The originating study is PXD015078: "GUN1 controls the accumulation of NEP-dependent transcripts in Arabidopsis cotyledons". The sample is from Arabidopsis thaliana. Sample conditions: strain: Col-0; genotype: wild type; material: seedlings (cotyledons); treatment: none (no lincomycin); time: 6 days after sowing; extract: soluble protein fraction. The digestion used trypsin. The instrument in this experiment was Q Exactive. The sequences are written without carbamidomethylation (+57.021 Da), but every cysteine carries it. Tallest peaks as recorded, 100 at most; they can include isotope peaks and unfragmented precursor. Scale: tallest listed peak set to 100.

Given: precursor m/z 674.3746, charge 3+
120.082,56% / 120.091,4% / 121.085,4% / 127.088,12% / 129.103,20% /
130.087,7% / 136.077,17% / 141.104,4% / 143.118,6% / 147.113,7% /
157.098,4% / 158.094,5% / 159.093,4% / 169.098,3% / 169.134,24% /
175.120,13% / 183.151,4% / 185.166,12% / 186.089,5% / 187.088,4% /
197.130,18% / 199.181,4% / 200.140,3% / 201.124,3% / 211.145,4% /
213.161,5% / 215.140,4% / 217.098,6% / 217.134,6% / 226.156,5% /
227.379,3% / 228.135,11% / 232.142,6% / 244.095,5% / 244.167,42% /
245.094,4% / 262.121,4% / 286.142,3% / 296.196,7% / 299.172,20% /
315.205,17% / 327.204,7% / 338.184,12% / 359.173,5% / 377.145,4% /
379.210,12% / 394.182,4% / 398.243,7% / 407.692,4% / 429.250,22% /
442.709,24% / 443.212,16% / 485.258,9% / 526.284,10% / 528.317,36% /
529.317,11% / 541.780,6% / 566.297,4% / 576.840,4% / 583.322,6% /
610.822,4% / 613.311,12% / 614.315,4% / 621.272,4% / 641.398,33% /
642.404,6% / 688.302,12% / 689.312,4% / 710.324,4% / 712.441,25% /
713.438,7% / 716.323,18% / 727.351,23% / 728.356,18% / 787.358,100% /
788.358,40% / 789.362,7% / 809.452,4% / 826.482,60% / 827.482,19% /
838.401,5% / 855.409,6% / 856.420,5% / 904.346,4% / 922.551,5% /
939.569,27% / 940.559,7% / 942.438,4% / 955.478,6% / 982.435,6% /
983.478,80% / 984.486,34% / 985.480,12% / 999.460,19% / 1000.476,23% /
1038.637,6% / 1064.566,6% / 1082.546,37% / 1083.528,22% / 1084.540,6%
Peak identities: 147.113 y1+, 244.167 y2+, 315.205 y3+, 429.250 y4+, 528.317 y5+, 641.398 y6+, 712.441 y7+, 826.482 y8+, 939.569 y9+, 1038.637 y10+, 201.124 b2+, 338.184 b3+, 485.258 b4+, 716.323 b6+, 787.358 b7+, 394.182 b7++, 442.709 b8++, 983.478 b9+, 1082.546 b10+, 541.780 b10++, 129.103 y1-H2O+, 130.087 y1-NH3+, 226.156 y2-H2O+, 809.452 y8-NH3+, 922.551 y9-NH3+, 141.104 int AP-CO, 158.094 int NA-CO, 169.098 int AP, 169.134 int PV-CO, 185.166 int VL-CO, 186.089 int NA, 197.130 int PV, 200.140 int LN-CO, 213.161 int VL, 228.135 int LN, 296.196 int PVV, 299.172 int LNA, 327.204 int VLN, 398.243 int VLNA, 120.082 imm(F), 121.085 imm(F) isotope, 443.212 b8++ isotope, 529.317 y5+ isotope, 642.404 y6+ isotope, 713.438 y7+ isotope, 788.358 b7+ isotope, 789.362 b7+ 2nd isotope, 827.482 y8+ isotope, 984.486 b9+ isotope
Likeliest peptide: VTHFCAAPVVLNAIVNAPK
Match confidence: almost certain, 99%
Next best: none found
Calculated monoisotopic mass: 2020.0928 Da | Mass error: +4.5 ppm | Matched intensity: 71% | Bond coverage: 16 of 18 | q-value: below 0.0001 | Observed mass: 2020.102 Da